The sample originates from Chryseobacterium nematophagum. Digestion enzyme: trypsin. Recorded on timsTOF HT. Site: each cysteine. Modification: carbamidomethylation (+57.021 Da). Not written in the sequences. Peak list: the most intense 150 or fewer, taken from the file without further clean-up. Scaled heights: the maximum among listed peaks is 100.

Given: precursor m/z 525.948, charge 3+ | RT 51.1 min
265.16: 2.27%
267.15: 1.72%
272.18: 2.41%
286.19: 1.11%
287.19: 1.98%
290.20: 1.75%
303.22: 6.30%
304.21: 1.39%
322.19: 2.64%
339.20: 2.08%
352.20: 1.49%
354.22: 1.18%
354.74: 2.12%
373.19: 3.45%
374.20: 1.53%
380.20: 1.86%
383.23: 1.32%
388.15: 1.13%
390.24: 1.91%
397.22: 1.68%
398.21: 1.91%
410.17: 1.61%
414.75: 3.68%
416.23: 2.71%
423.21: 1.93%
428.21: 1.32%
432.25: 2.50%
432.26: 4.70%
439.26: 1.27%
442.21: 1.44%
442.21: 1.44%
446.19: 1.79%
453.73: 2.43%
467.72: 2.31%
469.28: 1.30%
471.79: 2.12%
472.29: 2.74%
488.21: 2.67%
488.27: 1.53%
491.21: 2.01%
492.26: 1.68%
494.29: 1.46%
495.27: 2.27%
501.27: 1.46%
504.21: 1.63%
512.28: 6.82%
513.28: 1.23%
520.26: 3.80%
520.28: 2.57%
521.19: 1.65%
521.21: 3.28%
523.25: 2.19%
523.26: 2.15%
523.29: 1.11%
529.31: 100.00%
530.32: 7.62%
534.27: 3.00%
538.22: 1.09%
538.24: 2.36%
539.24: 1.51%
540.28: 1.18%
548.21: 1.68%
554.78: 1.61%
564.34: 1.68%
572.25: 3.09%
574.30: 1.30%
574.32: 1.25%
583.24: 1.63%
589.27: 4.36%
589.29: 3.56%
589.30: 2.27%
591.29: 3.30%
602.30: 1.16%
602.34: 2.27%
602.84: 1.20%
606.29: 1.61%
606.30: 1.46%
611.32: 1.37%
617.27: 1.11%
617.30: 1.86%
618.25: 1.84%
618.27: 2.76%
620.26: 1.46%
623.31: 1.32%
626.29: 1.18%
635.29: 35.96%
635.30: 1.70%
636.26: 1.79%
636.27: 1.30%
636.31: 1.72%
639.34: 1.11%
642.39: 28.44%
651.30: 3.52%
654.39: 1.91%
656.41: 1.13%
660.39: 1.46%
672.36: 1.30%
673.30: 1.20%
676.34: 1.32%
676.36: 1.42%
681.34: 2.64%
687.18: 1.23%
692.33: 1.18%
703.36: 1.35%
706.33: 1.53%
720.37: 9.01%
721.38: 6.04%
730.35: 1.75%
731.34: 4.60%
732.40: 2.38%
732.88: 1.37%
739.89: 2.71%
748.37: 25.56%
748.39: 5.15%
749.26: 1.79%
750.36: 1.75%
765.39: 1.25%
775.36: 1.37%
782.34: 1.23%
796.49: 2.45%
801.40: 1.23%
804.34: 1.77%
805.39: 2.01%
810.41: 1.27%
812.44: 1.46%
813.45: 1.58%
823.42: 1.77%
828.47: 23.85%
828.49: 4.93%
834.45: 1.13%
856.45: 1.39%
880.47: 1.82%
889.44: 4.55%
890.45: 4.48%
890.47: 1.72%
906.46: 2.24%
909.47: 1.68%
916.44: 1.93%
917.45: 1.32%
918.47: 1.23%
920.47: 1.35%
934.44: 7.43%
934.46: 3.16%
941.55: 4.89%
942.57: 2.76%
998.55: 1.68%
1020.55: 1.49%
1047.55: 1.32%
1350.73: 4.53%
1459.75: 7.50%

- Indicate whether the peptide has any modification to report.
  No.

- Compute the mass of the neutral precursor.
  1574.822 Da, i.e. (m/z − 1.00728) × 3.

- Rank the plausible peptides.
  PQFFDIWLPEKR (prob. 99%)

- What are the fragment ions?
  - y4, 529.31
- b5, 635.29
- y5, 642.39
- b6, 748.37
- y6, 828.47
- a6, 720.37
- b7, 934.44
- y4-NH3, 512.28
- y2, 303.22
- a6+i, 721.38
- y7, 941.55
- y3, 432.26
- b6-NH3, 731.34
- y10, 1350.73
- b4, 520.26
- y6²⁺, 414.75
- b3, 373.19
- y11²⁺, 739.89
- parent-NH3³⁺, 520.28
- y4²⁺, 265.16
- y9²⁺, 602.34
- int(FFDI), 523.26
- int(QFF), 423.21
- b7-H2O, 916.44
- b5-NH3, 618.25
- b6-H2O, 730.35
- a4, 492.26
- int(FFD), 410.17
- y9²⁺+i, 602.84
- y2-NH3, 286.19
- b5-H2O, 617.27